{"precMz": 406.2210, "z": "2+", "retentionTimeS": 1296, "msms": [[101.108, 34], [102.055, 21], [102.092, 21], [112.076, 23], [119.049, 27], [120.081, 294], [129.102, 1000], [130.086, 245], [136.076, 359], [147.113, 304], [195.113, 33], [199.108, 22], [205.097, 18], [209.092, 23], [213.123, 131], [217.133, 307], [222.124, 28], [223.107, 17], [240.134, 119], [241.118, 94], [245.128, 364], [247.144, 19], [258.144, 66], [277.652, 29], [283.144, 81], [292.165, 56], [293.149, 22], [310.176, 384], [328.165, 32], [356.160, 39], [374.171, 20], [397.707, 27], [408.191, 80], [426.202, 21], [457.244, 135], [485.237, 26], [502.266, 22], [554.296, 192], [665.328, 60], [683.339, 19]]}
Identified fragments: y1 at 147.113; y2 at 310.176; y3 at 457.244; y4 at 554.296; y4^2 at 277.652; b3 at 258.144; b5 at 502.266; b6 at 665.328; y1-18 at 129.102; y1-17 at 130.086; y2-18 at 292.165; y2-17 at 293.149; b3-18 at 240.134; precursor-17^2 at 397.707; internal PF-28 at 217.133; internal PF at 245.128; internal PFY at 408.191; K immonium at 101.108; F immonium at 120.081; Y immonium at 136.076
Proposed peptide: GLSPFYK (prob. 0.85); else something else (prob. 0.15)
Modifications: none | Molecular formula: C40H58N8O10 | Calculated mass: 810.4276 Da | From protein: CCDC93 N-terminal domain-containing protein (Ccdc93, Q9D266) | Position in protein: 46-52 | Species: Mus musculus | Observed mass: 810.427 Da | Order not fixed by the main ion series: G1-S3

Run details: Species: Mus musculus. Conditions of this sample: strain: CD1; material: plasma; extract: heparin-bound fraction; health: normal pancreas. The peptides result from digestion with trypsin. Measurements were performed with Q Exactive as the instrument.